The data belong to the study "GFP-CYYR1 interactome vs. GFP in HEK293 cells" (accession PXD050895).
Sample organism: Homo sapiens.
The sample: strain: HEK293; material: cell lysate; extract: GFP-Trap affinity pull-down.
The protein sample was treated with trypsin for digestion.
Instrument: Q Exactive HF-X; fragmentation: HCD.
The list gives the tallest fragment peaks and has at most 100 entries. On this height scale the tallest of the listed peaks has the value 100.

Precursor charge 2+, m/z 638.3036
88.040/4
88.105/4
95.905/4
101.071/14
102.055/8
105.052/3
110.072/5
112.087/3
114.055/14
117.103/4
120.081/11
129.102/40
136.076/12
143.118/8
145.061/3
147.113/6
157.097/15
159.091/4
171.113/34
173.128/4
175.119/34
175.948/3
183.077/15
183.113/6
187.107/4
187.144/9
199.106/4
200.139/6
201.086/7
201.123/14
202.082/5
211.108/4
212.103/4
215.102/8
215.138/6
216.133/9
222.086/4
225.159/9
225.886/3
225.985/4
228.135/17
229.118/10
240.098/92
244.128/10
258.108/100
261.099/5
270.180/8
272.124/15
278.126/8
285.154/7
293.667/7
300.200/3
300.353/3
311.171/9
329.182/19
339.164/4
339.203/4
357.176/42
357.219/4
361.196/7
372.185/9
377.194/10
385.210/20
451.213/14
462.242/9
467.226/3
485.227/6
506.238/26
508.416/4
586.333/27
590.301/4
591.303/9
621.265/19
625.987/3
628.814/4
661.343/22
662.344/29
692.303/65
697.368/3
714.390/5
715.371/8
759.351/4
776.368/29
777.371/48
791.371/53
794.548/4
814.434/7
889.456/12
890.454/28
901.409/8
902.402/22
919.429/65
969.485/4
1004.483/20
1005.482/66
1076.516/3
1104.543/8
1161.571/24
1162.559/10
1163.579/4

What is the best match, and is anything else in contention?
1) [Acetyl]-ASGVQVADEVCR - almost certain

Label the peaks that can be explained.
| m/z | ion |
|---|---|
| 258.11 | b3 |
| 240.10 | b3-H2O |
| 919.43 | y8 |
| 692.30 | y6 |
| 791.37 | y7 |
| 357.18 | b4 |
| 129.10 | internal GV-CO |
| 171.11 | internal VA |
| 175.12 | y1 |
| 506.24 | y4 |
| 902.40 | y8-NH3 |
| 329.18 | a4 |
| 621.27 | y5 |
| 228.14 | internal VQ |
| 183.08 | b2-H2O |
| 157.10 | internal GV |
| 101.07 | immonium Q |
| 451.21 | y8-H2O²⁺ |
| 114.06 | b1 |
| 201.12 | internal EV-CO |
| 244.13 | internal SGV |
| 377.19 | y3 |
| 1162.56 | y11 |
| 229.12 | internal EV |
| 372.19 | internal SGVQ |
| 278.13 | y2 |
| 143.12 | internal VA-CO |
| 102.06 | immonium E |
| 285.15 | internal GVQ |
| 201.09 | b2 |
| 200.14 | internal VQ-CO |
| 261.10 | y2-NH3 |
| 339.16 | b4-H2O |
| 211.11 | internal EV-H2O |
| 88.04 | immonium D |
| 112.09 | immonium R-NH3 |
| 467.23 | b5-H2O |
| 145.06 | internal SG |

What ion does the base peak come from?
It is b3 at m/z 258.108: the first 3 residues (ASG), charge 1+.

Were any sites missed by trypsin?
No, none.

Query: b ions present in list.
b1, b2, b3 and b4.